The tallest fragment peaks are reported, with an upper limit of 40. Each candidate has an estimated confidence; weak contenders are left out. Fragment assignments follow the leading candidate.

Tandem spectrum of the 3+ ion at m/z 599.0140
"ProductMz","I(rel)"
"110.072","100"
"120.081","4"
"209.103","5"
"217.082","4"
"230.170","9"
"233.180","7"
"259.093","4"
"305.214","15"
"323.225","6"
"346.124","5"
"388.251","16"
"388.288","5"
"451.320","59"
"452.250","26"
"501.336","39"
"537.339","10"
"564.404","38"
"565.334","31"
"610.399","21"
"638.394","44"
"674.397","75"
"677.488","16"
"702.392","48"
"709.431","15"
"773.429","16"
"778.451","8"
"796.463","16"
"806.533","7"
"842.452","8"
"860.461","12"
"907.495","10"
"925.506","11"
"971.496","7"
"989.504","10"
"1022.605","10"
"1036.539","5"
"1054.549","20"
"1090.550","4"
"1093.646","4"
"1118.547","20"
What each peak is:
mz,ion
451.32,y1 +K(+304.21)
564.40,y2 +L
677.49,y3 +L
806.53,y4 +E
1022.61,y6 +SE
1093.65,y7 +A
452.25,b1 +(+304.21)-M(+15.99)
565.33,b2 +L
702.39,b3 +H
773.43,b4 +A
860.46,b5 +S
989.50,b6 +E
1118.55,b7 +E
501.34,b2-CH4SO
638.39,b3-CH4SO
709.43,b4-CH4SO
796.46,b5-CH4SO
842.45,b5-H2O
925.51,b6-CH4SO
971.50,b6-H2O
1054.55,b7-CH4SO
537.34,a2
674.40,a3
1090.55,a7
209.10,internal HA
217.08,internal SE
259.09,internal EE
346.12,internal SEE
110.07,imm(H)
305.21,intact tag
Proposed peptide: (+304.21)-M(+15.99)LHASEELLK(+304.21)
Chance of being right: 0.99
Alternative assignments: none close
Modifications: a TMTpro tag on the N-terminus, oxidation on M1 and a TMTpro tag on K10; Elemental formula: C67[13C]14H137N15[15N]4O23S; Monoisotopic mass: 1794.0207 Da; Precursor error: -0.3 ppm; Explained intensity: 88%; Backbone bonds with an ion: 9 of 9; Taxon: Python bivittatus; Observed mass: 1794.020 Da

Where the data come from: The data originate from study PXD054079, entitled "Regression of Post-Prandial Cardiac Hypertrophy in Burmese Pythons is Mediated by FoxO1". Material from Python bivittatus was analysed. Recorded for this sample: material: heart ventricle tissue; mixed: pooled feeding timepoints (TMT multiplex). The digesting enzyme was trypsin. Run on Q Exactive HF-X. Fragment peaks have been charge-reduced to 1+ wherever their charge could be determined.